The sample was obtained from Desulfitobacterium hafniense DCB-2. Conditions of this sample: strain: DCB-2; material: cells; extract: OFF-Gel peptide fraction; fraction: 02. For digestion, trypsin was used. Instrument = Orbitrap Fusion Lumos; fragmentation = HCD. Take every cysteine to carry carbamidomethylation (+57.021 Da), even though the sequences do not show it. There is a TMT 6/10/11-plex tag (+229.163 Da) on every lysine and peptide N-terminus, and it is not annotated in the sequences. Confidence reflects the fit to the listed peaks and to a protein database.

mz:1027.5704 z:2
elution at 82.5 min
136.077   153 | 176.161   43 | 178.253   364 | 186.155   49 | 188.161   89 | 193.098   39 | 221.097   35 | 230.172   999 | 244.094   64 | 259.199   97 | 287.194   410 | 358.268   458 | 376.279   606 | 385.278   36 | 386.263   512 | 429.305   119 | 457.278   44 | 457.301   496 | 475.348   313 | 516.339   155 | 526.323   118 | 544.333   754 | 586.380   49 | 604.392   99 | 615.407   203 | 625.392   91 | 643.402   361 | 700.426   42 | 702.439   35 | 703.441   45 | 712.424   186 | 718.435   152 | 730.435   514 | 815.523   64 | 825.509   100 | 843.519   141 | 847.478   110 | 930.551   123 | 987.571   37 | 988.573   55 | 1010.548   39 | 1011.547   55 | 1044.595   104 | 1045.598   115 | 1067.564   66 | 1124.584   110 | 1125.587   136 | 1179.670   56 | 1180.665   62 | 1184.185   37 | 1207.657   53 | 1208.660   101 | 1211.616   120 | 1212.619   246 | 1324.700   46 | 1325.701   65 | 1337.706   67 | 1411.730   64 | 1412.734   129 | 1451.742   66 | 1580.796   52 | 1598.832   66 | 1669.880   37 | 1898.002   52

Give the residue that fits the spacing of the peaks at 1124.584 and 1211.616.
The spacing of 87.032 matches serine (S), whose residue mass is 87.032.

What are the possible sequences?
- GVASVSISGGYENEVK	0.99

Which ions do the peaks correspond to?
- immonium Y, 136.08
- cleaved tag, 230.17
- int(EN), 244.09
- a1, 259.20
- b1, 287.19
- a2, 358.27
- y1, 376.28
- b2, 386.26
- a3, 429.31
- b3, 457.30
- y2, 475.35
- a4, 516.34
- b4-H2O, 526.32
- b4, 544.33
- y3-H2O, 586.38
- y3, 604.39
- a5, 615.41
- b5-H2O, 625.39
- b5, 643.40
- y4-H2O, 700.43
- a6, 702.44
- b6-H2O, 712.42
- y4, 718.44
- b6, 730.44
- a7, 815.52
- b7-H2O, 825.51
- b7, 843.52
- y5, 847.48
- b8, 930.55
- b9, 987.57
- y6, 1010.55
- b10, 1044.60
- b10 13C, 1045.60
- y7, 1067.56
- y8, 1124.58
- y8 13C, 1125.59
- a11, 1179.67
- a11 13C, 1180.67
- b11, 1207.66
- y9, 1211.62
- y10, 1324.70
- y10 13C, 1325.70
- y11, 1411.73

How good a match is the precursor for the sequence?
From the calculated m/z, 1027.5621, an error of +8.0 ppm follows.

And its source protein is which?
Acriflavin resistance protein (Dhaf_4520, B8FWM3), residues 170 to 185.

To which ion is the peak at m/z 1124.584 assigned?
m/z 1124.584 is labelled y8, which refers to the last 8 residues (GGYENEVK), charge 1+.

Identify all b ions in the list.
b1, b2, b3, b4, b5, b6, b7, b8, b9, b10 and b11.